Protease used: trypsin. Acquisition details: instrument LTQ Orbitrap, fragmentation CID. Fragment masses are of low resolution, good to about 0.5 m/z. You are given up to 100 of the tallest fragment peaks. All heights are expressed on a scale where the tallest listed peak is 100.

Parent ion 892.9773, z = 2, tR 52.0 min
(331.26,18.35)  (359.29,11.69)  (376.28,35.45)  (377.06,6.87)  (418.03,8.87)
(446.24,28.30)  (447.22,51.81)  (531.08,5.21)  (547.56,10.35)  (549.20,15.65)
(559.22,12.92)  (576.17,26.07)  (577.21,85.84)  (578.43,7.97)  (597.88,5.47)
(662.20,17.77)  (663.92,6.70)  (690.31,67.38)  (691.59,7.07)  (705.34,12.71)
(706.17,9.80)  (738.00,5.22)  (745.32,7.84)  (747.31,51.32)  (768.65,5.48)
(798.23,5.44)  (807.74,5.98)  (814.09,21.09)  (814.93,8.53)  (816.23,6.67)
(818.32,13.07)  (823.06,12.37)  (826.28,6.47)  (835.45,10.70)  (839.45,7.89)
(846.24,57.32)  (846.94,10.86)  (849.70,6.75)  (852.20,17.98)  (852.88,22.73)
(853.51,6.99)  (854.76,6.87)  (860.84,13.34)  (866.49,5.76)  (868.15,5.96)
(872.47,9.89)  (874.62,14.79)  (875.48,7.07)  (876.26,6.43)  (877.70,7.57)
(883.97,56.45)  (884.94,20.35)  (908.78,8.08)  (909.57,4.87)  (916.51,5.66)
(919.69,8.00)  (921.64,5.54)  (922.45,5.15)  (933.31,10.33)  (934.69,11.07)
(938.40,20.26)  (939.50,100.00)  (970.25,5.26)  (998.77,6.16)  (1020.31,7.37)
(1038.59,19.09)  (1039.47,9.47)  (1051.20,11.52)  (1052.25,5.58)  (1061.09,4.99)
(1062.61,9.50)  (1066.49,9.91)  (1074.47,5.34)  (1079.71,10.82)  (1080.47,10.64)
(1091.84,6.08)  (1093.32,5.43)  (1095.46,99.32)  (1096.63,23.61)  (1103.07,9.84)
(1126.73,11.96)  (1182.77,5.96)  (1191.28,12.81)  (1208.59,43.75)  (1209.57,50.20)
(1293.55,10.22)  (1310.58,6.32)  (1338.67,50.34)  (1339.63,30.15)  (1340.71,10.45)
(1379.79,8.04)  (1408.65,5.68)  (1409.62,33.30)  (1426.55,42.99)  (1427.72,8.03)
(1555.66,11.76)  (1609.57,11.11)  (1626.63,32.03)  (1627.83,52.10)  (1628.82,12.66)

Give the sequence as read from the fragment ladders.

The precursor has m/z 892.9773 and charge 2+, which gives a neutral mass of 1783.940 Da.

Start at 19.018 (water plus a proton) and follow the y series from the C-terminus:
y1 376.28: +357.26 = K(+229.16)
y2 447.22: +70.94 = A
y3 576.17: +128.95 = E
y4 705.34: +129.17 = E
y5 852.20: +146.86 = F
y6 939.50: +87.30 = S
y7 1038.59: +99.09 = V
y8 1095.46: +56.87 = G
y9 1208.59: +113.13 = L/I
y10 1339.63: +131.04 = M
y11 1426.55: +86.92 = S
What is left from the last y ion to MH+: 358.40 = E with the terminal +229.16

The b-ion series, read from the N-terminus, with a start of 1.007 (one proton):
b1 359.29: +358.28 = E with the terminal +229.16
b2 446.24: +86.95 = S
b3 577.21: +130.97 = M
b4 690.31: +113.10 = L/I
b5 747.31: +57.00 = G
b6 846.24: +98.93 = V
b7 933.31: +87.07 = S
b9 1209.57: +276.26 = tentatively E + F, or E + M(+15.99), or L/I + Y, order unknown
b10 1338.67: +129.10 = E
b11 1409.62: +70.95 = A
Delta mass, final b ion to full peptide (MH+ minus water): 357.32 = K(+229.16)

So the match is [TMT6plex]-ESMIGVSFEEAK[TMT6plex], and its mass works out to 1783.943 Da. These steps cannot tell L from I.

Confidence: very strong, 99%
Fragment assignments: y6 (939.50); y8 (1095.46); b3 (577.21); b4 (690.31); b6 (846.24); precursor-H2O²⁺ (883.97); y2 (447.22); b5 (747.31); b10 (1338.67); b9 (1209.57); y9 (1208.59); y11 (1426.55); y1 (376.28); b11 (1409.62); y10 (1339.63); b2 (446.24); y3 (576.17); y8 isotope (1096.63); y7 (1038.59); a1 (331.26); y5 (852.20); a4 (662.20); a3 (549.20); b3-H2O or y3-NH3 (559.22); y4 (705.34); b1 (359.29); y5-NH3 (835.45); y10 isotope (1340.71); b7 (933.31); b8-H2O (1062.61); y7 isotope (1039.47); a2 (418.03); y11 isotope (1427.72); a10 (1310.58); y11-H2O (1408.65)